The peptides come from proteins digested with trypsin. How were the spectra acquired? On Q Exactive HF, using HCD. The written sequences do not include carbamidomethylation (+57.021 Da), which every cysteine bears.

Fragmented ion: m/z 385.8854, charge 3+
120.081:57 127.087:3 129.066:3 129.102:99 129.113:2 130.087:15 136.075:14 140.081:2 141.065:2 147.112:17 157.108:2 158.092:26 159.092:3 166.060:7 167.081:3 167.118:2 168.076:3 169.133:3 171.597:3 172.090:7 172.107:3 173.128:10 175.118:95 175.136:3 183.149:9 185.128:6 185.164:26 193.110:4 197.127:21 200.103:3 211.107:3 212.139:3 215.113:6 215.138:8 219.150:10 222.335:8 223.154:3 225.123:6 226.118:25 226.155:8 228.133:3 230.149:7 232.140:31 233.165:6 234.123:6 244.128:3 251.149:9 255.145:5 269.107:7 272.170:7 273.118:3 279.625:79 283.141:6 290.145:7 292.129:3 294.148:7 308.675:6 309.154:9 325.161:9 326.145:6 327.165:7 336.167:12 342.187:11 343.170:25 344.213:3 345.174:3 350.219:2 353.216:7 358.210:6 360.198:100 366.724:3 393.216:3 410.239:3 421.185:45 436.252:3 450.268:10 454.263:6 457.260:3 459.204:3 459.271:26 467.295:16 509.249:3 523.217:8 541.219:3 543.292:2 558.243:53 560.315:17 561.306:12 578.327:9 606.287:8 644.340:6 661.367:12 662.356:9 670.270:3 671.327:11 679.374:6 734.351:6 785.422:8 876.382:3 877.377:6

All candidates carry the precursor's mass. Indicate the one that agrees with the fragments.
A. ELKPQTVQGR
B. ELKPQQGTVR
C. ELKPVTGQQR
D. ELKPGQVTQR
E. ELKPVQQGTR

A fits best.

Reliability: 99%
Fragment annotation: 129.11 -> imm(R), 157.11 -> y1-H2O, 158.09 -> y1-NH3, 172.09 -> y3-NH3^2, 175.12 -> y1, 215.11 -> y2-NH3, 215.14 -> a2, 225.12 -> b2-H2O, 232.14 -> y2, 309.15 -> int(PQT-H2O), 327.17 -> int(PQT), 342.19 -> y3-H2O, 343.17 -> y3-NH3, 353.22 -> b3-H2O, 360.20 -> y3, 393.22 -> y7^2, 450.27 -> b4-H2O, 457.26 -> y8^2, 459.27 -> y4, 467.30 -> int(LKPQ), 543.29 -> y5-NH3, 560.32 -> y5, 578.33 -> b5-H2O, 679.37 -> b6-H2O, 785.42 -> y7